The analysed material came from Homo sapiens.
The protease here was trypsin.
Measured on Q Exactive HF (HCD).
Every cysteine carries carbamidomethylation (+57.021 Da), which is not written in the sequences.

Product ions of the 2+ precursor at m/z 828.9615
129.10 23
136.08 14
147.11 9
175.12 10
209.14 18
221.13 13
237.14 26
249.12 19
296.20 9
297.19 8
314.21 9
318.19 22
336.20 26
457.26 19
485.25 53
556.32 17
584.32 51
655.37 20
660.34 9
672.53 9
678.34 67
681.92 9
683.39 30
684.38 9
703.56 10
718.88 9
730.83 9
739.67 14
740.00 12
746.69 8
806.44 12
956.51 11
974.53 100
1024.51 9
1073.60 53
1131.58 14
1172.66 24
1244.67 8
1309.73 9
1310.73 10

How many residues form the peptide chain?
15 residues.

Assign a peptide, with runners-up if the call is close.
TFVHVVPAKPEGTFK
Estimated confidence: secure

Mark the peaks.
ion	m/z
y1-H2O+	129.10
y1+	147.11
internal-VH-CO	209.14
a2+	221.13
internal-VH	237.14
b2+	249.12
internal-VVP	296.20
internal-PAK	297.19
internal-VHV	336.20
a4+	457.26
b4+	485.25
a5+	556.32
b5+	584.32
y12++	655.37
y6-H2O+	660.34
y6+	678.34
b6+	683.39
y7+	806.44
y9-H2O+	956.51
y9+	974.53
y10+	1073.60
y11+	1172.66
b12-H2O+	1244.67
y12+	1309.73
y12+ 13C	1310.73